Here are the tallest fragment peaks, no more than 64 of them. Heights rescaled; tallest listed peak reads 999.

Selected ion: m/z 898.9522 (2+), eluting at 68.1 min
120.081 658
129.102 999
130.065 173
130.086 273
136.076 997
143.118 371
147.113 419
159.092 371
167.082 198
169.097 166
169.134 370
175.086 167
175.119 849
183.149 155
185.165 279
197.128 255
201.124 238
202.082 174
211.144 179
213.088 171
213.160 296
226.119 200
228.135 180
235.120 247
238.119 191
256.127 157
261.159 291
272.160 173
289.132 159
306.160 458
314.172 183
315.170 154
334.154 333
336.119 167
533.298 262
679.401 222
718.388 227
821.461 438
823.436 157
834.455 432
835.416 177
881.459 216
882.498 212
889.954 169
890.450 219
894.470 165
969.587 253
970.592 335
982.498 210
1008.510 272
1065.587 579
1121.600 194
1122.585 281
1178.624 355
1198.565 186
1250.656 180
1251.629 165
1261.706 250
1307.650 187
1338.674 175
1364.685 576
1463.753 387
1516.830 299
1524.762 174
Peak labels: 175.119: y1; 823.436: y7; 894.470: y8; 1008.510: y9; 1121.600: y10; 1250.656: y11; 1307.650: y12; 1364.685: y13; 1463.753: y14; 334.154: b2; 718.388: y6-H2O; 306.160: a2; 889.954: precursor-H2O(2+); 890.450: precursor-NH3(2+); 120.081: immonium F; 136.076: immonium Y; 159.092: immonium W
Best hit: WFVGGELNASYLAVDR, 99%
PTMs: none | Molecular formula: C83H121N21O24 | Monoisotopic mass: 1795.8893 Da | Explained intensity: 34% | Cleavages seen: 9 of 15

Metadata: The sample: organism: Metallosphaera javensis; material: whole cells; treatment: none (host monoculture). Digested with trypsin. These are HCD spectra acquired on Orbitrap Exploris 480.